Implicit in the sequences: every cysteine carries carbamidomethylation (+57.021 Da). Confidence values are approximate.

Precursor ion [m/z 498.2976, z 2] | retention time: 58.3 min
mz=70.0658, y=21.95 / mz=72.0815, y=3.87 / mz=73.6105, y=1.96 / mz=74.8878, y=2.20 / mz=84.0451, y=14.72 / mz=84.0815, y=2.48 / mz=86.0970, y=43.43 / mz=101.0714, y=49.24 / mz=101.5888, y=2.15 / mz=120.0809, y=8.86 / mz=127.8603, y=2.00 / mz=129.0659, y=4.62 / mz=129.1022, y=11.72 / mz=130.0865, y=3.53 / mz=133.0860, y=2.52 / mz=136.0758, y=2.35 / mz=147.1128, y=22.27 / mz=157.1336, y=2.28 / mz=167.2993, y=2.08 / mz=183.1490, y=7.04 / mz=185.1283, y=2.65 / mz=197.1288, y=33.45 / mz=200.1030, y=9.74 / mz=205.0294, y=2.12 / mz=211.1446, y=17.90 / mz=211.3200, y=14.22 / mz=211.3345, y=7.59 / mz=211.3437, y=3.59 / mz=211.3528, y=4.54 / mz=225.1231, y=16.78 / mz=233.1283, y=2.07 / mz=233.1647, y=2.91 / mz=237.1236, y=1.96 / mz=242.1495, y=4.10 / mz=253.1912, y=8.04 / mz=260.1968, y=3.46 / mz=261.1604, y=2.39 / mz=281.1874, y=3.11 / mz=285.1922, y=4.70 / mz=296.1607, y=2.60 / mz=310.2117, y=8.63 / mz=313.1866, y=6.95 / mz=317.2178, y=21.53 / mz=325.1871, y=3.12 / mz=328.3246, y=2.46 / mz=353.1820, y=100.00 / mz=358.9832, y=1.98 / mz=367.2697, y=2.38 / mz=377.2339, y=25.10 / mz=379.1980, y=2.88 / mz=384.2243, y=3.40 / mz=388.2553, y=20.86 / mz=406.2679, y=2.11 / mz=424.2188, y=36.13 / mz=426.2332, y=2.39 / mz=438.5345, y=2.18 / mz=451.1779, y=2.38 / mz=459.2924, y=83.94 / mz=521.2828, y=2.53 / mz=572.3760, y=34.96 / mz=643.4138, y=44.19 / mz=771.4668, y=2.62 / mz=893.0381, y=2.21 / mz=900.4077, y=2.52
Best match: (pyro)-QLQAIAAGLK, probability 99%
Chemical formula: C45H78N12O13; Theoretical neutral mass: 994.5811 Da; Mass error: -0.5 ppm; Bonds covered: 8 of 9; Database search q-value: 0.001; Protein match: Probable septum site-determining protein MinC (minC, Q55901); Protein positions: 78-87
Annotation: a1 (84.0451), immonium K-NH3 (84.0815), immonium L/I (86.0970), immonium Q (101.0714), int AG (129.0659), y1-H2O (129.1022), y1-NH3 (130.0865), y1 (147.1128), int AI-CO (157.1336), int AI (185.1283), a2 (197.1288), int QA (200.1030), b2 (225.1231), int LQ (242.1495), y2 (260.1968), int LQA (313.1866), y3 (317.2178), a3 (325.1871), b3 (353.1820), int QAIA (384.2243), y4 (388.2553), b4 (424.2188), y5 (459.2924), y6 (572.3760), y7 (643.4138), y8 (771.4668)

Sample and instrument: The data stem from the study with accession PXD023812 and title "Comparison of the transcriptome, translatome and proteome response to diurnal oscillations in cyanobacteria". Origin (species): Synechocystis sp. PCC 6803 substr. GT-I. Experimental condition: strain: PCC 6803 substrain GT-I; material: cells; medium: BG-11; setting: turbidostat photobioreactor, artificial day-night light regime, 7% CO2. Protein digestion was performed with trypsin. Instrument used: Q Exactive HF. Fragmentation used: HCD.